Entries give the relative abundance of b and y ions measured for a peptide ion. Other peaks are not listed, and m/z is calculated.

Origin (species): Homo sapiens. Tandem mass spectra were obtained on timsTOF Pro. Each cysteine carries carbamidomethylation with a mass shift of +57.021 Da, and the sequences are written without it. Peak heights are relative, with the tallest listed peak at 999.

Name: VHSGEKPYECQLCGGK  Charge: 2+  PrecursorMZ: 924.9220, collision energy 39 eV
(237.13,962) b2
(261.16,779) y3
(381.19,962) b4
(421.19,366) y4
(510.23,999) b5
(534.27,329) y5
(638.33,779) b6
(662.33,353) y6
(735.38,122) b7
(898.44,901) b8
(951.40,353) y8
(1027.48,548) b9
(1114.47,280) y9
(1211.52,816) y10
(1339.61,244) y11
(1612.71,146) y14

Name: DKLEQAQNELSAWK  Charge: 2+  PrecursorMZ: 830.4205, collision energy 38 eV
(244.13,693) b2
(333.19,504) y2
(357.21,999) b3
(404.23,603) y3
(486.26,594) b4
(491.26,675) y4
(604.35,369) y5
(614.31,648) b5
(685.35,450) b6
(733.39,387) y6
(813.41,684) b7
(847.43,576) y7
(927.45,99) b8
(975.49,513) y8
(1046.53,486) y9
(1056.50,594) b9
(1169.58,270) b10
(1174.59,180) y10
(1256.61,135) b11
(1303.63,108) y11
(1327.65,216) b12

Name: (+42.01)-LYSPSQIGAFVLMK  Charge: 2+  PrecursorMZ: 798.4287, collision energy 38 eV
(278.15,395) y2
(319.17,874) b2
(391.24,473) y3
(406.20,853) b3
(490.31,182) y4
(503.25,489) b4
(590.28,656) b5
(637.37,125) y5
(708.41,432) y6
(718.34,286) b6
(765.43,999) y7
(831.42,109) b7
(878.52,463) y8
(888.45,172) b8
(959.48,219) b9
(1006.58,239) y9
(1093.61,161) y10
(1106.55,427) b10
(1190.66,603) y11
(1205.62,146) b11
(1277.69,281) y12
(1440.76,265) y13

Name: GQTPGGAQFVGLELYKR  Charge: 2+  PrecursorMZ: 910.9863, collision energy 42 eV
(287.14,999) b3
(441.21,637) b5
(466.28,637) y3
(579.36,768) y4
(697.33,428) b8
(821.49,538) y6
(878.51,626) y7
(943.46,132) b10
(977.58,582) y8
(1113.57,626) b12
(1124.65,593) y9
(1534.84,121) y14

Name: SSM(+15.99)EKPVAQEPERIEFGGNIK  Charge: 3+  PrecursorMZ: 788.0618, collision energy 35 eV
(322.11,328) b3
(451.15,410) b4
(488.28,172) y5
(579.24,377) b5
(630.34,655) y11++
(635.35,197) y6
(794.41,197) y14++
(799.90,385) b14++
(864.42,999) b15++
(892.47,410) y16++
(956.52,557) y17++
(1051.99,606) b19++
(1103.50,532) b10
(1108.54,279) b20++

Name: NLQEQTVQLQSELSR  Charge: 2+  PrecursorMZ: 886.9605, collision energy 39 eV
(356.19,630) b3
(375.24,520) y3
(485.24,534) b4
(504.28,137) y4
(591.31,137) y5
(613.29,150) b5
(714.34,999) b6
(719.37,616) y6
(813.41,575) b7
(832.45,643) y7
(941.47,547) b8
(960.51,287) y8
(1059.58,534) y9
(1160.63,315) y10

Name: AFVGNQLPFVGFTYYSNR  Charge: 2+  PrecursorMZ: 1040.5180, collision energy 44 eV
(219.11,598) b2
(318.18,563) b3
(375.20,464) b4
(376.19,148) y3
(489.25,366) b5
(539.26,422) y4
(617.30,563) b6
(702.32,317) y5
(730.39,999) b7
(803.37,359) y6
(827.44,612) b8
(950.44,162) y7
(974.51,204) b9
(1007.46,506) y8
(1073.58,478) b10
(1106.53,302) y9
(1253.59,148) y10
(1350.65,218) y11
(1378.72,141) b13
(1463.73,274) y12
(1541.78,373) b14
(1591.79,253) y13

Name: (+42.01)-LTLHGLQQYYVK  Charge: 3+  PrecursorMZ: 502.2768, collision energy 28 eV
(246.18,541) y2
(254.15,465) b4++
(282.66,643) b5++
(370.23,242) b3
(403.23,484) b7++
(409.24,579) y3
(467.26,305) b8++
(507.29,197) b4
(564.31,623) b5
(568.30,999) y9++
(572.31,452) y4
(624.84,325) y10++
(675.36,751) y11++
(677.40,242) b6
(700.37,382) y5
(805.46,293) b7
(828.43,375) y6
(933.52,325) b8
(941.51,165) y7
(998.53,388) y8
(1096.58,140) b9
(1135.59,134) y9

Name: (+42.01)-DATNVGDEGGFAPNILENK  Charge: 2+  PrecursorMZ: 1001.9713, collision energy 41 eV
(390.20,728) y3
(444.17,842) b4
(503.28,714) y4
(543.24,942) b5
(616.37,614) y5
(715.29,157) b7
(730.41,214) y6
(827.46,913) y7
(844.33,557) b8
(898.50,557) y8
(901.35,328) b9
(958.37,642) b10
(1045.57,999) y9
(1102.59,442) y10
(1105.44,442) b11
(1159.61,557) y11
(1176.48,200) b12
(1288.65,414) y12
(1403.68,785) y13
(1460.70,171) y14

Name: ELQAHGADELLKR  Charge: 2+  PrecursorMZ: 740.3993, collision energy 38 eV
(303.21,560) y2
(371.19,999) b3
(442.23,392) b4
(529.38,915) y4
(579.29,756) b5
(636.31,103) b6
(658.42,420) y5
(707.35,224) b7
(773.45,261) y6
(822.37,345) b8
(844.49,373) y7
(901.51,243) y8
(951.42,523) b9
(1038.57,430) y9
(1109.61,364) y10
(1177.58,280) b11
(1237.66,187) y11
(1305.68,280) b12

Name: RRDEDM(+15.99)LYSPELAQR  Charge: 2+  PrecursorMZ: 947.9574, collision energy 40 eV
(313.21,999) b2
(428.24,796) b3
(487.30,513) y4
(557.28,557) b4
(672.31,628) b5
(713.39,672) y6
(819.34,442) b6
(1223.61,292) y10
(1338.64,424) y11
(1408.62,186) b11

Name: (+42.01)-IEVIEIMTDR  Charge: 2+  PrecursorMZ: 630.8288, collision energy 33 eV
(285.14,999) b2
(290.15,150) y2
(384.21,328) b3
(391.19,33) y3
(497.30,184) b4
(522.23,355) y4
(626.34,150) b5
(635.32,488) y5
(739.42,102) b6
(764.36,286) y6
(877.44,334) y7
(976.51,373) y8
(1105.56,90) y9

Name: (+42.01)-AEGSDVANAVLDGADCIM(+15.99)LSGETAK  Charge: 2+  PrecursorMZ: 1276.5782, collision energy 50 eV
(319.20,763) y3
(387.15,445) b4
(502.18,999) b5
(505.26,427) y5
(592.29,881) y6
(601.25,500) b6
(672.28,654) b7
(705.38,200) y7
(786.33,581) b8
(852.41,608) y8
(857.36,236) b9
(956.43,836) b10
(965.50,281) y9
(1069.52,200) b11
(1125.53,91) y10
(1184.54,354) b12
(1240.55,472) y11
(1311.59,409) y12
(1483.64,136) y14
(1596.72,336) y15
(1695.79,200) y16

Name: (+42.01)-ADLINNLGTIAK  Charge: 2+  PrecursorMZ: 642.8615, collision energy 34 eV
(218.15,405) y2
(229.08,447) b2
(331.23,382) y3
(342.17,364) b3
(432.28,288) y4
(455.25,752) b4
(489.30,347) y5
(569.29,212) b5
(602.39,235) y6
(683.34,347) b6
(716.43,347) y7
(796.42,264) b7
(830.47,999) y8
(943.56,341) y9
(1056.64,341) y10
(1171.67,341) y11